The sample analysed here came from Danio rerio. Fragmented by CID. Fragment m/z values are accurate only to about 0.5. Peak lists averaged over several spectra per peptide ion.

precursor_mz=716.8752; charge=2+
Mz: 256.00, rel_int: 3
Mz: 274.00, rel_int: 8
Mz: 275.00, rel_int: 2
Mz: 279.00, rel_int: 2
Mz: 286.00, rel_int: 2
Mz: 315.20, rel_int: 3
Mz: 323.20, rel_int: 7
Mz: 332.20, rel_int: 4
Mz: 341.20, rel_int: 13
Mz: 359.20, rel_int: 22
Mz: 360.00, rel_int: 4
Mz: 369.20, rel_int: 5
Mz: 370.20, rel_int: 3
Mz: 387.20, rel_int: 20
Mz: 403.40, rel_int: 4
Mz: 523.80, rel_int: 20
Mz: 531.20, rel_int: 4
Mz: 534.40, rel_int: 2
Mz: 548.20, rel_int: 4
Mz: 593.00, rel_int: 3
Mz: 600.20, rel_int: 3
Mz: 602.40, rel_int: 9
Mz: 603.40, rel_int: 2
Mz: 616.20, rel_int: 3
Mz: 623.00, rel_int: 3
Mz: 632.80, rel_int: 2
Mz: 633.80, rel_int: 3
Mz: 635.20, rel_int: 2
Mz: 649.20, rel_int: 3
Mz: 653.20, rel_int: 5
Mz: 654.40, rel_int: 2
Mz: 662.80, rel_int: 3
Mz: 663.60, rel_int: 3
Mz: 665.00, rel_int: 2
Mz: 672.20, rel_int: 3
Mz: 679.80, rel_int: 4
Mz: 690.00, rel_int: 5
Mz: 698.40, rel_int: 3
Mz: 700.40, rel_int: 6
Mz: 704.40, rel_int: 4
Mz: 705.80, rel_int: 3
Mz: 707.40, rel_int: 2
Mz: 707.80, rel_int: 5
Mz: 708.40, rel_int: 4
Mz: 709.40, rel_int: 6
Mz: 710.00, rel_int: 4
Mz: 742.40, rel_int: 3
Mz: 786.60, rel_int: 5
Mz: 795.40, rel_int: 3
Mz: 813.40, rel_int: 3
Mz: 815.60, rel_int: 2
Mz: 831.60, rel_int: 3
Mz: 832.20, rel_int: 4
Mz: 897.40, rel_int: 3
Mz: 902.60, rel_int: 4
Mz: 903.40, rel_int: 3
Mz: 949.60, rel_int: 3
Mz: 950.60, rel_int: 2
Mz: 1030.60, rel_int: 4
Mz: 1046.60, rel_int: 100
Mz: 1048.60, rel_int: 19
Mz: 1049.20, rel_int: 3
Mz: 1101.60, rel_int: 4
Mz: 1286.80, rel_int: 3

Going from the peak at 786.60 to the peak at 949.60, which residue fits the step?
It works out to 163.00, which fits tyrosine (Y) (residue mass 163.06).

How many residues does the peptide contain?
14 residues in total.

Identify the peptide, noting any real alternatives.
TDGIPYALAQANAK, probability 0.99

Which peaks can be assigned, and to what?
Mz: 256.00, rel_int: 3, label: ?
Mz: 274.00, rel_int: 8, label: b3
Mz: 275.00, rel_int: 2, label: ?
Mz: 279.00, rel_int: 2, label: ?
Mz: 286.00, rel_int: 2, label: ?
Mz: 315.20, rel_int: 3, label: y3-17
Mz: 323.20, rel_int: 7, label: ?
Mz: 332.20, rel_int: 4, label: y3
Mz: 341.20, rel_int: 13, label: ?
Mz: 359.20, rel_int: 22, label: a4
Mz: 360.00, rel_int: 4, label: ?
Mz: 369.20, rel_int: 5, label: b4-18
Mz: 370.20, rel_int: 3, label: ?
Mz: 387.20, rel_int: 20, label: b4
Mz: 403.40, rel_int: 4, label: y4
Mz: 523.80, rel_int: 20, label: y10^2
Mz: 531.20, rel_int: 4, label: ?
Mz: 534.40, rel_int: 2, label: ?
Mz: 548.20, rel_int: 4, label: ?
Mz: 593.00, rel_int: 3, label: ?
Mz: 600.20, rel_int: 3, label: ?
Mz: 602.40, rel_int: 9, label: y6
Mz: 603.40, rel_int: 2, label: y6+i
Mz: 616.20, rel_int: 3, label: ?
Mz: 623.00, rel_int: 3, label: ?
Mz: 632.80, rel_int: 2, label: ?
Mz: 633.80, rel_int: 3, label: ?
Mz: 635.20, rel_int: 2, label: ?
Mz: 649.20, rel_int: 3, label: ?
Mz: 653.20, rel_int: 5, label: ?
Mz: 654.40, rel_int: 2, label: ?
Mz: 662.80, rel_int: 3, label: ?
Mz: 663.60, rel_int: 3, label: ?
Mz: 665.00, rel_int: 2, label: ?
Mz: 672.20, rel_int: 3, label: ?
Mz: 679.80, rel_int: 4, label: ?
Mz: 690.00, rel_int: 5, label: ?
Mz: 698.40, rel_int: 3, label: y7-17
Mz: 700.40, rel_int: 6, label: b7-18
Mz: 704.40, rel_int: 4, label: ?
Mz: 705.80, rel_int: 3, label: ?
Mz: 707.40, rel_int: 2, label: ?
Mz: 707.80, rel_int: 5, label: ?
Mz: 708.40, rel_int: 4, label: ?
Mz: 709.40, rel_int: 6, label: ?
Mz: 710.00, rel_int: 4, label: ?
Mz: 742.40, rel_int: 3, label: ?
Mz: 786.60, rel_int: 5, label: y8
Mz: 795.40, rel_int: 3, label: ?
Mz: 813.40, rel_int: 3, label: b8-18
Mz: 815.60, rel_int: 2, label: ?
Mz: 831.60, rel_int: 3, label: b8
Mz: 832.20, rel_int: 4, label: ?
Mz: 897.40, rel_int: 3, label: ?
Mz: 902.60, rel_int: 4, label: b9
Mz: 903.40, rel_int: 3, label: ?
Mz: 949.60, rel_int: 3, label: y9
Mz: 950.60, rel_int: 2, label: ?
Mz: 1030.60, rel_int: 4, label: b10
Mz: 1046.60, rel_int: 100, label: y10
Mz: 1048.60, rel_int: 19, label: ?
Mz: 1049.20, rel_int: 3, label: ?
Mz: 1101.60, rel_int: 4, label: b11
Mz: 1286.80, rel_int: 3, label: b13

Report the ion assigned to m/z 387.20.
At m/z 387.20 the ion is b4, which denotes the first 4 residues (TDGI), charge 1+.

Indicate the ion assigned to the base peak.
The m/z 1046.60 peak is y10, meaning the last 10 residues (PYALAQANAK), charge 1+.